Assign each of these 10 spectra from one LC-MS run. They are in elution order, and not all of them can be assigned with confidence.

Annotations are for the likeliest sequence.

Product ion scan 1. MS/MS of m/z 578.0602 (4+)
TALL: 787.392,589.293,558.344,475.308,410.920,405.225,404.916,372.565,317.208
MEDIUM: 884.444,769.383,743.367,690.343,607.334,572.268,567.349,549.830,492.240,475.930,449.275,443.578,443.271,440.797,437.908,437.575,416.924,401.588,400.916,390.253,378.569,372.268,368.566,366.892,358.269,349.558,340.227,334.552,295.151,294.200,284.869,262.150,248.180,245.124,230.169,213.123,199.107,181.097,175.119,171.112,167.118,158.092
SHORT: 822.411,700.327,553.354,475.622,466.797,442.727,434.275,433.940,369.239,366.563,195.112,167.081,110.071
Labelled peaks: 175.119 is y1 | 262.150 is y2 | 492.240 is y4 | 589.293 is y5 | 295.151 is y5++ | 690.343 is y6 | 787.392 is y7 | 884.444 is y8 | 442.727 is y8++ | 372.268 is b2++ | 440.797 is b3++ | 294.200 is b3+++ | 443.578 is b7+++ | 475.930 is b8+++ | 158.092 is y1-NH3 | 245.124 is y2-NH3 | 572.268 is y5-NH3 | 769.383 is y7-H2O | 475.308 is b4-H3PO4++ | 567.349 is b6-H3PO4++ | 607.334 is b6-H2O++ | 110.071 is Imm-H | 230.169 is intact tag
Best hit: (+229.16)-RK(+229.16)HS(+79.97)PSPPPPTPTESR, probability 98%
Share of listed intensity explained: 39%

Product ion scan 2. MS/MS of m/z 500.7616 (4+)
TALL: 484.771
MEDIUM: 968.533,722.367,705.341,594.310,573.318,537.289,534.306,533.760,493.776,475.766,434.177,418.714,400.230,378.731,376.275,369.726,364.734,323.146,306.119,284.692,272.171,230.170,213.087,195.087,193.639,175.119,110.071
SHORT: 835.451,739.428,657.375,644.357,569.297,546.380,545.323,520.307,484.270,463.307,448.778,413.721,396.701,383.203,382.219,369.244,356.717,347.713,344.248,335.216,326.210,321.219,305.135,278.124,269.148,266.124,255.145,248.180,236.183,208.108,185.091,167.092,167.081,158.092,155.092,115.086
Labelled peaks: 175.119 is y1 | 272.171 is y2 | 400.230 is y3 | 537.289 is y4 | 269.148 is y4++ | 594.310 is y5 | 722.367 is y6 | 835.451 is y7 | 193.639 is b1++ | 533.760 is b7++ | 158.092 is y1-NH3 | 255.145 is y2-NH3 | 382.219 is y3-H2O | 383.203 is y3-NH3 | 705.341 is y6-NH3 | 284.692 is b3-H3PO4++ | 335.216 is b4-H3PO4++ | 378.731 is b5-H3PO4++ | 418.714 is b5-H2O++ | 968.533 is b7-H3PO4 | 484.771 is b7-H3PO4++ | 534.306 is b8-H3PO4++ | 167.081 is int. SP-H2O | 167.092 is int. GH-CO | 185.091 is int. SP | 195.087 is int. GH | 213.087 is int. PD | 266.124 is int. HQ | 323.146 is int. QGH | 110.071 is Imm-H | 230.170 is intact tag
Best hit: (+229.16)-RLS(+79.97)TSPDVIQGHQPR, probability 85% or (+229.16)-RLST(+79.97)SPDVIQGHQPR, probability 10%
Positional isomers that this scan does not fully resolve.
Share of listed intensity explained: 67%

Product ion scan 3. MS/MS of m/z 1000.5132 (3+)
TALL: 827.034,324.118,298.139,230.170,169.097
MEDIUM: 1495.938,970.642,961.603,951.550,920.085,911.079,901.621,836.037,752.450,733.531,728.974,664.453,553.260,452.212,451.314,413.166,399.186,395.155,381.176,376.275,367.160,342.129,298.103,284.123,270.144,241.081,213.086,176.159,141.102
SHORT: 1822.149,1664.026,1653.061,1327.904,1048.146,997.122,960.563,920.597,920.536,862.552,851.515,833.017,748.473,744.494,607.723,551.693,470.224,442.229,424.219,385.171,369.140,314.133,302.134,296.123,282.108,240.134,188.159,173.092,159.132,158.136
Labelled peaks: 376.275 is y1 | 733.531 is y2 | 901.621 is y4 | 451.314 is y4++ | 970.642 is y5-H3PO4 | 1327.904 is y6-H3PO4 | 664.453 is y6-H3PO4++ | 728.974 is y7-H3PO4++ | 1653.061 is y9-H3PO4 | 827.034 is y9-H3PO4++ | 862.552 is y10-H3PO4++ | 911.079 is y11-H3PO4++ | 951.550 is y11-NH3++ | 961.603 is y12-H3PO4++ | 997.122 is y13-H3PO4++ | 241.081 is b2-H3PO4 | 342.129 is b3-H3PO4 | 413.166 is b4-H3PO4 | 240.134 is int. APA | 270.144 is int. TAP | 284.123 is int. ETA-H2O | 298.139 is int. PAE | 302.134 is int. ETA | 399.186 is int. ETAP | 470.224 is int. PAETA | 851.515 is int. PAPVEK(+229.16) | 230.170 is intact tag
Best hit: (+42.01)-S(+79.97)ETAPAETATPAPVEK(+229.16)S(+79.97)PAK(+229.16)K(+229.16), probability 55% or (+42.01)-SET(+79.97)APAETATPAPVEK(+229.16)S(+79.97)PAK(+229.16)K(+229.16), probability 30% or (+42.01)-SETAPAET(+79.97)ATPAPVEK(+229.16)S(+79.97)PAK(+229.16)K(+229.16), probability 10%
Positional isomers that this scan does not fully resolve.

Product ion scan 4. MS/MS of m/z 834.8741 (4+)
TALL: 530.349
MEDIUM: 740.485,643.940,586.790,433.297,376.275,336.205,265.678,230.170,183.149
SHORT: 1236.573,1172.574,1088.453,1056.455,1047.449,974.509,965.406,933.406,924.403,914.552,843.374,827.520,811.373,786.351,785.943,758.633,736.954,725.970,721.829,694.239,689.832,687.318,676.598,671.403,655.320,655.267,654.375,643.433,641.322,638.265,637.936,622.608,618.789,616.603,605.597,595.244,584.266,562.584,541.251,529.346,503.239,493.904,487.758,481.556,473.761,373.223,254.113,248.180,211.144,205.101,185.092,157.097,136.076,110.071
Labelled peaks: 376.275 is y1 | 433.297 is y2 | 530.349 is y3 | 265.678 is y3++ | 643.433 is y4 | 740.485 is y5 | 827.520 is y6 | 914.552 is y7 | 965.406 is y23+++ | 671.403 is b4 | 336.205 is b4++ | 974.509 is b7 | 487.758 is b7++ | 1236.573 is b9 | 618.789 is b9++ | 687.318 is b10++ | 595.244 is b13+++ | 676.598 is b15+++ | 654.375 is b4-NH3 | 1172.574 is b9-CH4SO | 721.829 is b11-H3PO4++ | 786.351 is b12-H3PO4++ | 843.374 is b13-H3PO4++ | 157.097 is int. SP-CO | 183.149 is int. PL-CO | 185.092 is int. SP | 211.144 is int. PL | 110.071 is Imm-H | 136.076 is Imm-Y | 230.170 is intact tag
Best hit: (+229.16)-GRLDSSEM(+15.99)DHS(+79.97)ENEDYTMSSPLPGK(+229.16), probability 99%
Share of listed intensity explained: 71%

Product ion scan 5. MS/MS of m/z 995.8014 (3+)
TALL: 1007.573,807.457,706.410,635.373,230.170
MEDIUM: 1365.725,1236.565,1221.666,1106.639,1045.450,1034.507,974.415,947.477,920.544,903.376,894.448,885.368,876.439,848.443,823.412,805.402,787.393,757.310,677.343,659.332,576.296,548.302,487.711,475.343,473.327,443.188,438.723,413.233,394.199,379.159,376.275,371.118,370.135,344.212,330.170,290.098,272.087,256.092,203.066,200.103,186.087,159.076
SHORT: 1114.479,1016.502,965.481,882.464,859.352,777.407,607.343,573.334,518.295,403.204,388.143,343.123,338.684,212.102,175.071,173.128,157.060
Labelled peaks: 475.343 is y2 | 635.373 is y3 | 706.410 is y4 | 807.457 is y5 | 920.544 is y6 | 1007.573 is y7 | 1106.639 is y8 | 1221.666 is y9 | 1365.725 is y11 | 344.212 is b2 | 903.376 is b6 | 974.415 is b7 | 1045.450 is b8 | 413.233 is b3-H3PO4 | 576.296 is b4-H3PO4 | 677.343 is b5-H3PO4 | 757.310 is b5-H2O | 805.402 is b6-H3PO4 | 885.368 is b6-H2O | 876.439 is b7-H3PO4 | 947.477 is b8-H3PO4 | 1034.507 is b9-H3PO4 | 1114.479 is b9-H2O | 1236.565 is b11-H3PO4 | 157.060 is int. SS-H2O | 159.076 is int. AS | 175.071 is int. SS | 186.087 is int. QG | 200.103 is int. QA | 203.066 is int. SD | 272.087 is int. SSD-H2O | 290.098 is int. SSD | 388.143 is int. QGSD | 518.295 is int. C(+57.02)K(+229.16) | 230.170 is intact tag
Best hit: (+229.16)-GGS(+79.97)YTQAASSDSAQGSDVSLTAC(+57.02)K(+229.16)V, probability 99%
Share of listed intensity explained: 74%

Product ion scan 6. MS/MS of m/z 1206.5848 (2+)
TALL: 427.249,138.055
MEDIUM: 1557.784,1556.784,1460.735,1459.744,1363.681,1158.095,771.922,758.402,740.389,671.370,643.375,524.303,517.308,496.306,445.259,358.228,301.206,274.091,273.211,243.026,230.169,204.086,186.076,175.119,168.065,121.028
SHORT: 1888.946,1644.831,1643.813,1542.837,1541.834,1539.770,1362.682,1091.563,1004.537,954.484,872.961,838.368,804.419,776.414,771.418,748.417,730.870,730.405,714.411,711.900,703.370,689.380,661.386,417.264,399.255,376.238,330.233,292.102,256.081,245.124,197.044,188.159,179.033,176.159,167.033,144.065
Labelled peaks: 175.119 is y1 | 517.308 is y5 | 703.370 is y7 | 804.419 is y8 | 1004.537 is y10 | 1091.563 is y11 | 1362.682 is y14 | 1459.744 is y15 | 1556.784 is y16 | 1643.813 is y17 | 301.206 is b1 | 358.228 is b2 | 245.124 is y2-NH3 | 1539.770 is y16-NH3 | 427.249 is b3-H3PO4 | 524.303 is b4-H3PO4 | 671.370 is b5-H3PO4 | 758.402 is b6-H3PO4 | 838.368 is b6-H2O | 273.211 is a1 | 330.233 is a2 | 230.169 is intact tag | 1363.681 is y14 iso1 | 1460.735 is y15 iso1 | 1557.784 is y16 iso1
Best hit: (+229.16)-AGS(+79.97)PFSPPPSSSSLTGEAAISR, probability 75% or (+229.16)-AGSPFS(+79.97)PPPSSSSLTGEAAISR, probability 20%
Positional isomers that this scan does not fully resolve.

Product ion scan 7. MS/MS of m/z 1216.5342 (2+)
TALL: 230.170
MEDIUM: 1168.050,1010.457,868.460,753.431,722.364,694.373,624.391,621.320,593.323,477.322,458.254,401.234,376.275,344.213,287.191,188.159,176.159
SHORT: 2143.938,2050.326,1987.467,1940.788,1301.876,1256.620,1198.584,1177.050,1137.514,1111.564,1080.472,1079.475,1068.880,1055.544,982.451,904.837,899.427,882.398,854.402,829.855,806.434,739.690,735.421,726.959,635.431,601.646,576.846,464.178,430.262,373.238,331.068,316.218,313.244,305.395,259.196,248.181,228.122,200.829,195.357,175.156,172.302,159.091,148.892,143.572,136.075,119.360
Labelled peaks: 376.275 is y1 | 477.322 is y2 | 624.391 is y3 | 753.431 is y4 | 868.460 is y5 | 1111.564 is y7 | 1198.584 is y8 | 287.191 is b1 | 344.213 is b2 | 401.234 is b3 | 458.254 is b4 | 621.320 is b5 | 722.364 is b6 | 882.398 is b7 | 1010.457 is b8 | 735.421 is y4-H2O | 1079.475 is b9-H3PO4 | 259.196 is a1 | 316.218 is a2 | 373.238 is a3 | 430.262 is a4 | 593.323 is a5 | 694.373 is a6 | 854.402 is a7 | 136.075 is Imm-Y | 159.091 is Imm-W | 230.170 is intact tag | 1080.472 is b9-H3PO4 iso1
Best hit: (+229.16)-GGGGYTC(+57.02)QS(+79.97)GSGWDEFTK(+229.16), probability 85% or (+229.16)-GGGGYTC(+57.02)QSGS(+79.97)GWDEFTK(+229.16), probability 10%
Positional isomers that this scan does not fully resolve.
Share of listed intensity explained: 70%
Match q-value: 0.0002

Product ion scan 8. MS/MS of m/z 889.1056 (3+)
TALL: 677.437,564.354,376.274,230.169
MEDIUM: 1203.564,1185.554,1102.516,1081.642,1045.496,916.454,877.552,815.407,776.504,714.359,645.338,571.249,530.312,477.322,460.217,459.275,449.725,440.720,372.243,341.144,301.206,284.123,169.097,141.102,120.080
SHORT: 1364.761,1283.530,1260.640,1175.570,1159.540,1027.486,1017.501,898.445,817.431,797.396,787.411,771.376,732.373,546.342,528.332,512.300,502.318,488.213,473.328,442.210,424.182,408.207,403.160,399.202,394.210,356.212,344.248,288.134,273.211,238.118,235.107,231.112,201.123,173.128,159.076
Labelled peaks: 376.274 is y1 | 477.322 is y2 | 564.354 is y3 | 677.437 is y4 | 776.504 is y5 | 877.552 is y6 | 1081.642 is y8 | 1364.761 is y11 | 301.206 is b1 | 372.243 is b2 | 459.275 is b3 | 530.312 is b4 | 645.338 is b5 | 732.373 is b6 | 546.342 is y3-H2O | 817.431 is y14-H2O++ | 512.300 is b4-H2O | 714.359 is b6-H2O | 815.407 is b7-H3PO4 | 916.454 is b8-H3PO4 | 1045.496 is b9-H3PO4 | 1102.516 is b10-H3PO4 | 1203.564 is b11-H3PO4 | 1283.530 is b11-H2O | 273.211 is a1 | 344.248 is a2 | 502.318 is a4 | 141.102 is int. PA-CO | 159.076 is int. AS | 169.097 is int. PA | 173.128 is int. TV-CO | 201.123 is int. TV | 284.123 is int. PAD | 341.144 is int. PADG | 488.213 is int. PADGF | 120.080 is Imm-F | 230.169 is intact tag
Best hit: (+229.16)-AASADST(+79.97)TEGTPADGFTVLSTK(+229.16), probability 75% or (+229.16)-AASADS(+79.97)TTEGTPADGFTVLSTK(+229.16), probability 10% or (+229.16)-AASADSTT(+79.97)EGTPADGFTVLSTK(+229.16), probability 10%
Positional isomers that this scan does not fully resolve.

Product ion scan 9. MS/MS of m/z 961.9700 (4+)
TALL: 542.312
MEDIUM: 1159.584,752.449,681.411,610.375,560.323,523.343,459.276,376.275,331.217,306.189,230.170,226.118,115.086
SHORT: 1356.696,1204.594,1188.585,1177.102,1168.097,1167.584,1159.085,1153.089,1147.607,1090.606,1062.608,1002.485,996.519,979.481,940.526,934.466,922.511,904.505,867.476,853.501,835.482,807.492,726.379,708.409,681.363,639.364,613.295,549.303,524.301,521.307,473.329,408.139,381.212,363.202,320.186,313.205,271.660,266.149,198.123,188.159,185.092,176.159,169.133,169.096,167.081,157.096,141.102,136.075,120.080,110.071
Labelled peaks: 376.275 is y1 | 523.343 is y2 | 610.375 is y3 | 681.411 is y4 | 752.449 is y5 | 867.476 is y6 | 996.519 is y7 | 1159.584 is y8 | 331.217 is b1 | 459.276 is b2 | 560.323 is b3 | 853.501 is b6 | 1188.585 is b9 | 1167.584 is y19-H3PO4++ | 542.312 is b3-H2O | 639.364 is b4-H2O | 835.482 is b6-H2O | 922.511 is b7-H3PO4 | 1002.485 is b7-H2O | 1090.606 is b9-H3PO4 | 141.102 is int. PA-CO | 157.096 is int. PS-CO | 167.081 is int. PS-H2O | 169.096 is int. PA | 185.092 is int. PS | 198.123 is int. PQ-CO | 226.118 is int. PQ | 266.149 is int. PAP | 408.139 is int. YED | 613.295 is int. PTEER | 726.379 is int. PTEERL | 120.080 is Imm-F | 136.075 is Imm-Y | 230.170 is intact tag
Best hit: (+229.16)-TQTPPVS(+79.97)PAPQPTEERLPSS(+79.97)PVYEDAASFK(+229.16), probability 55% or (+229.16)-TQTPPVS(+79.97)PAPQPTEERLPS(+79.97)SPVYEDAASFK(+229.16), probability 15% or (+229.16)-TQT(+79.97)PPVSPAPQPTEERLPSS(+79.97)PVYEDAASFK(+229.16), probability 10% or (+229.16)-TQTPPVS(+79.97)PAPQPT(+79.97)EERLPSSPVYEDAASFK(+229.16), probability 10%
Positional isomers that this scan does not fully resolve.

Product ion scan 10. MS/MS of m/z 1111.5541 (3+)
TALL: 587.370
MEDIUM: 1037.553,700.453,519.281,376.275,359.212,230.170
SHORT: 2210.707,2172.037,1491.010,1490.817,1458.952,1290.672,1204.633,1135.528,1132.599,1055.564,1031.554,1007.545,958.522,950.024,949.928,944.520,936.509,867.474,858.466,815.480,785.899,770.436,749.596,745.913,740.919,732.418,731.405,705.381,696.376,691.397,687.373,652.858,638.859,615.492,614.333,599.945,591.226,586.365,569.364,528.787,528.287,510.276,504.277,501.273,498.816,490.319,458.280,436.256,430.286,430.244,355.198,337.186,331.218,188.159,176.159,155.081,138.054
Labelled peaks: 376.275 is y1 | 490.319 is y2 | 587.370 is y3 | 700.453 is y4 | 815.480 is y5 | 944.520 is y6 | 1031.554 is y7 | 1132.599 is y8 | 1290.672 is y10 | 359.212 is b1 | 458.280 is b2 | 614.333 is b4-H3PO4 | 770.436 is b5-H3PO4 | 1055.564 is b8-H3PO4 | 1135.528 is b8-H2O | 528.287 is b8-H3PO4++ | 705.381 is b12-H3PO4++ | 331.218 is a1 | 430.286 is a2 | 155.081 is int. PG | 355.198 is int. PGLS | 230.170 is intact tag | 528.787 is b8-H3PO4++ iso1
Best hit: (+229.16)-EVSS(+79.97)RPSTPGLSVVS(+79.97)GISATSEDIPNK(+229.16), probability 45% or (+229.16)-EVS(+79.97)SRPSTPGLSVVS(+79.97)GISATSEDIPNK(+229.16), probability 20% or (+229.16)-EVSSRPST(+79.97)PGLSVVS(+79.97)GISATSEDIPNK(+229.16), probability 20% or (+229.16)-EVSSRPS(+79.97)TPGLSVVS(+79.97)GISATSEDIPNK(+229.16), probability 5%
Positional isomers that this scan does not fully resolve.

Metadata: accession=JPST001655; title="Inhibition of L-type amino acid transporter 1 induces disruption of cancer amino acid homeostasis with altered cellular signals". Organism: Homo sapiens. Tryptic phosphopeptides enriched by Fe(III)-IMAC, TMT 10-plex labeled, mixed, high pH C18 fractionated; nano LC-MS/MS on Q Exactive, MS2-based TMT quantitation. Proteins were cut into peptides with trypsin. Mass spectrometer: Q Exactive.